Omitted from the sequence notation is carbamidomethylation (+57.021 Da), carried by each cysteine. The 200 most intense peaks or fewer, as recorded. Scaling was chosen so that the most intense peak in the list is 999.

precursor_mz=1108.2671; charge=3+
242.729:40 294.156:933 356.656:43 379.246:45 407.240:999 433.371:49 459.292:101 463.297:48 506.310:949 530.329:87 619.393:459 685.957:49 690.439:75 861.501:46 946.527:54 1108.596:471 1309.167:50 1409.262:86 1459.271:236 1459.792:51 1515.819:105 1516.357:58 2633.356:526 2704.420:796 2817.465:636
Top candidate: (+43.01)-LHLVLAGNSEGAEPNADRLHASILSLAAGAALK
Confidence: 40%
Lower-ranked matches: none close
Assignments: b2 294.156, a3 379.246, b3 407.240, y5 459.292, b4 506.310, y6 530.329, b5 619.393, b6 690.439, b8 861.501, y19(2+) 946.527, y29(2+) 1409.262, y27 2633.356, y28 2704.420, y29 2817.465

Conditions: Sample organism: Nitrososphaera viennensis EN76. Sample details: strain: EN76; material: cells; treatment: copper limitation (TETA chelator); time: 13 days; extract: TRIzol protein extract. Digestion was done with trypsin. Instrument of acquisition: Q Exactive Plus. These are deconvoluted peaks, so an ion of higher charge, the precursor included, can appear at its 1+ m/z.